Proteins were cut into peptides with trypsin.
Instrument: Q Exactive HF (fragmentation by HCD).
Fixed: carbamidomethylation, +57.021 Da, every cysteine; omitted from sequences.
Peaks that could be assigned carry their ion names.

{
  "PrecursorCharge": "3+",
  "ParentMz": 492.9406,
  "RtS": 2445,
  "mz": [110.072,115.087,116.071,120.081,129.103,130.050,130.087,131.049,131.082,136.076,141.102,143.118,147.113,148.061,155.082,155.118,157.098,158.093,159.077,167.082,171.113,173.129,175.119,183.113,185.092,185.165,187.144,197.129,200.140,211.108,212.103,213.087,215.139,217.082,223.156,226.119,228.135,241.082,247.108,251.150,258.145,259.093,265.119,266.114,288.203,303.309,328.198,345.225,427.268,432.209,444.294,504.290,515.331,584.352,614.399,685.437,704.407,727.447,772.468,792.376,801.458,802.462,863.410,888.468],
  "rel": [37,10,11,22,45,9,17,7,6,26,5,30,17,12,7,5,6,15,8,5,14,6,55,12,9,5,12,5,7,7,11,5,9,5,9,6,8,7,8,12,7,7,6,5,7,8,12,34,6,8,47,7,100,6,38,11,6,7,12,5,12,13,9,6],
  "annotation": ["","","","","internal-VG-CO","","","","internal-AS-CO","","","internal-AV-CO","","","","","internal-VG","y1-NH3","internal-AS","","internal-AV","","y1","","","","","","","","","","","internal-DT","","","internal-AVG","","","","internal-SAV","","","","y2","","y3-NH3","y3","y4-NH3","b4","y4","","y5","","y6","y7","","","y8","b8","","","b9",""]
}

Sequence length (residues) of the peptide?
Residue count: 15.

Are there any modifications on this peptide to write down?
No, none to report.

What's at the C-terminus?
R, that is, arginine.

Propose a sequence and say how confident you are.
TSKDTTASAVAVGLR
Certainty: very high

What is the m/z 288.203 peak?
The peak at m/z 288.203 is y2: the last 2 residues (LR), charge 1+.